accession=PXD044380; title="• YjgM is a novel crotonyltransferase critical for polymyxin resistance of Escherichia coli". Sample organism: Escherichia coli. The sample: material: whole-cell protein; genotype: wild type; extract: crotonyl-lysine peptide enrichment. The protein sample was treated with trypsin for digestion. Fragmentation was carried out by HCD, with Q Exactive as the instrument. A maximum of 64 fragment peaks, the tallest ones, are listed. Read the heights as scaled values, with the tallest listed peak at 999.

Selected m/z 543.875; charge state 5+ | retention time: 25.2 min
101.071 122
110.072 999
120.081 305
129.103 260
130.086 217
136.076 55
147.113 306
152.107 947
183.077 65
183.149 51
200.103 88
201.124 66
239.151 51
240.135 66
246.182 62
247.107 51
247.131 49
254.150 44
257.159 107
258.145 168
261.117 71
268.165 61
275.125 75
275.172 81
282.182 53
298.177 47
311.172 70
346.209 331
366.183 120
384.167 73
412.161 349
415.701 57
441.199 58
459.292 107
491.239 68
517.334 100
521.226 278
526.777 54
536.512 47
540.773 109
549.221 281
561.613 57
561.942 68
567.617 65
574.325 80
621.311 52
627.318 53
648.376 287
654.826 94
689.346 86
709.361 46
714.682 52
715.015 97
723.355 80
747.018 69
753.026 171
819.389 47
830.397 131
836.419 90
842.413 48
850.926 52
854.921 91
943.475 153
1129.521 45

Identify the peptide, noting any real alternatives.
[-17.0265]-QYHHPLAIHLDHHTK[+68.0262]FDDIAQK 0.99

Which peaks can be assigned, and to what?
101.071 [immonium Q]; 110.072 [immonium H]; 120.081 [immonium F]; 129.103 [y(1)-H2O]; 130.086 [y(1)-NH3]; 136.076 [immonium Y]; 147.113 [y(1)]; 200.103 [int(AQ)]; 247.107 [a(2)]; 247.131 [int(HH-CO)]; 257.159 [y(2)-H2O]; 258.145 [y(2)-NH3]; 275.125 [int(HH)]; 275.172 [y(2)]; 282.182 [int(PLA)]; 298.177 [int(TK[+68.0262])]; 346.209 [y(3)]; 384.167 [a(3)]; 412.161 [b(3)]; 415.701 [b(7)^2+]; 459.292 [y(4)]; 521.226 [a(4)]; 540.773 [b(9)^2+]; 549.221 [b(4)]; 561.942 [b(14)^3+]; 574.325 [y(5)]; 627.318 [b(15)^3+]; 654.826 [b(11)^2+]; 689.346 [y(6)]; 714.682 [b(17)^3+]; 715.015 [b(17)^3+ iso1]; 723.355 [b(12)^2+]; 753.026 [b(18)^3+]; 819.389 [y(7)-NH3]; 830.397 [b(7)]; 836.419 [y(7)]; 842.413 [b(14)^2+]; 943.475 [b(8)]

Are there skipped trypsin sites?
None were missed.

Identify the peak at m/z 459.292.
The signal at m/z 459.292 corresponds to y(4), namely the last 4 residues (IAQK), charge 1+.

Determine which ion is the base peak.
Peak m/z 110.072 -> immonium H: the immonium ion of histidine.